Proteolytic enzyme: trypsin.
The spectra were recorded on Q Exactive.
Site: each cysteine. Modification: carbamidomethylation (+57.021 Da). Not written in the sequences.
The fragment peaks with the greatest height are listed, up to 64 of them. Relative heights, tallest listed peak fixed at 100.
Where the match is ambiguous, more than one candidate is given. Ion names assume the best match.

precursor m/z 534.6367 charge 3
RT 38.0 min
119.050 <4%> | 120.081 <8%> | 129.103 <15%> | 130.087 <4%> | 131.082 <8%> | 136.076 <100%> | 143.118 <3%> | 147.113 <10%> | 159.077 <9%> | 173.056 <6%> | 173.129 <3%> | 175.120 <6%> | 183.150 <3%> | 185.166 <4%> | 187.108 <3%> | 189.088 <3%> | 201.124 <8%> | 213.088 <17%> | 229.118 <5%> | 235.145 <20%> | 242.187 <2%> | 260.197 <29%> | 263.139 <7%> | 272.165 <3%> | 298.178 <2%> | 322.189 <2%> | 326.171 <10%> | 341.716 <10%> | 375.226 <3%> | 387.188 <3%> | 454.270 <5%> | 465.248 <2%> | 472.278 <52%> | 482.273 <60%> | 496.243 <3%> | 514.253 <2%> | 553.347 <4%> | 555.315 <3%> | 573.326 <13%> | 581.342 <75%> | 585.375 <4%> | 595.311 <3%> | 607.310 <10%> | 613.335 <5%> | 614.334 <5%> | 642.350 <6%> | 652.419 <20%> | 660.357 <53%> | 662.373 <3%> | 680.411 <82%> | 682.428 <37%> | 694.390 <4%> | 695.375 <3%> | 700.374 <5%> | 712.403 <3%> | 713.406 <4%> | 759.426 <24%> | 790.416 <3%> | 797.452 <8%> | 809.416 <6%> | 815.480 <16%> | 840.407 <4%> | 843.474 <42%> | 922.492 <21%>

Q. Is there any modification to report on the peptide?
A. No, nothing to report.

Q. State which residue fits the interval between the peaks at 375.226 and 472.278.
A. The observed gap, 97.052, agrees with the residue mass of proline (P), 97.053.

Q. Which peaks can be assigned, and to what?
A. 147.113 y1+ +K | 260.197 y2+ +L | 375.226 y3+ +D | 472.278 y4+ +P | 573.326 y5+ +T | 660.357 y6+ +S | 759.426 y7+ +V | 922.492 y8+ +Y | 482.273 b4+ | 581.342 b5+ +V | 680.411 b6+ +V | 843.474 b7+ +Y | 129.103 y1-H2O+ | 130.087 y1-NH3+ | 242.187 y2-H2O+ | 454.270 y4-H2O+ | 555.315 y5-H2O+ | 642.350 y6-H2O+ | 175.120 b3-H2O++ | 465.248 b4-NH3+ | 553.347 a5+ | 652.419 a6+ | 815.480 a7+ | 187.108 int. VS | 189.088 int. ST | 201.124 int. ID-CO | 213.088 int. PD | 229.118 int. ID | 235.145 int. VY-CO | 263.139 int. VY | 326.171 int. PID | 136.076 imm Y

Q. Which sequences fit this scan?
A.
  RPIDVVYVSTPDLK (high)

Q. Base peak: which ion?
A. m/z 136.076 is identified as imm Y, representing the immonium ion of tyrosine.

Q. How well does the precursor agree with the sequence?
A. The theoretical m/z is 534.6348, which gives an error of +3.6 ppm.

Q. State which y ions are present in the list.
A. y1, y2, y3, y4, y5, y6, y7 and y8.

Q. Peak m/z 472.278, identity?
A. What appears at m/z 472.278 is y4+, namely the last 4 residues (PDLK), charge 1+.